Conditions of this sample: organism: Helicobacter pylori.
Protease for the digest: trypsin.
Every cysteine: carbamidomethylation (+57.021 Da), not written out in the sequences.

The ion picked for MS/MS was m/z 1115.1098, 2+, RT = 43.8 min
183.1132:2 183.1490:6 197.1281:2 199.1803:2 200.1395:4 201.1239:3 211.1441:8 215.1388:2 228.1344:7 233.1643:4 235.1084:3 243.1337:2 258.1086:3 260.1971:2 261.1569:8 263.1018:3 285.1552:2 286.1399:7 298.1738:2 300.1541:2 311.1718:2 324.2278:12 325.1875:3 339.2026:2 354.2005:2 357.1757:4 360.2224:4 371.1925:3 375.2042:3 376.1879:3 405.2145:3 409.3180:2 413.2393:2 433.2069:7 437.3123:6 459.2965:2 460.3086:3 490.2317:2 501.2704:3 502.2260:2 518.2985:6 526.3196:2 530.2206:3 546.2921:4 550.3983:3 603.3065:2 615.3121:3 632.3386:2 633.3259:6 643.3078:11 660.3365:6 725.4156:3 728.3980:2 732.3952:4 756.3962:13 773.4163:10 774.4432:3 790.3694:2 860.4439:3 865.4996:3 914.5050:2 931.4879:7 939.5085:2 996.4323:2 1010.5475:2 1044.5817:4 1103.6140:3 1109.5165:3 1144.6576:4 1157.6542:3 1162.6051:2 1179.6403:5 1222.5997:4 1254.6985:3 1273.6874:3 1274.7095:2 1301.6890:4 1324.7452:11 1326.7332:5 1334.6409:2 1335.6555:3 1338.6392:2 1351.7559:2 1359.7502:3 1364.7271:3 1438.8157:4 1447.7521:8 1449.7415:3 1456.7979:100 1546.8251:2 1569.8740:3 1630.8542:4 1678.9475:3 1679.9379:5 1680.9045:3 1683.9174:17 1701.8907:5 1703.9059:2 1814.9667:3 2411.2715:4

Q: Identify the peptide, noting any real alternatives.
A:
1) GIDFINIPTTLLAQVDASVGGK	confident

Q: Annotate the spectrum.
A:
- IP-CO internal, 183.1490
- TL-H2O internal, 197.1281
- IN-CO internal, 200.1395
- IP internal, 211.1441
- TL internal, 215.1388
- IN internal, 228.1344
- DF-CO internal, 235.1084
- y(3), 261.1569
- DF internal, 263.1018
- b(3), 286.1399
- PTT internal, 300.1541
- NIP internal, 325.1875
- y(4), 360.2224
- FIN internal, 375.2042
- IDF internal, 376.1879
- a(4), 405.2145
- IPTT internal, 413.2393
- b(4), 433.2069
- DFIN internal, 490.2317
- y(6)-NH3, 501.2704
- y(6), 518.2985
- b(5), 546.2921
- y(7)-H2O, 615.3121
- a(6), 632.3386
- y(7), 633.3259
- b(6)-NH3, 643.3078
- b(6), 660.3365
- y(8), 732.3952
- b(7)-NH3, 756.3962
- b(7), 773.4163
- y(9), 860.4439
- y(10), 931.4879
- y(11), 1044.5817
- y(12), 1157.6542
- b(13)-H2O, 1351.7559
- y(14), 1359.7502
- y(15)-H2O, 1438.8157
- y(15), 1456.7979
- y(16), 1569.8740
- y(17), 1683.9174

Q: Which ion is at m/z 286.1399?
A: m/z 286.1399 = b(3); the first 3 residues (GID), charge 1+.

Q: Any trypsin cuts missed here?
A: It has none.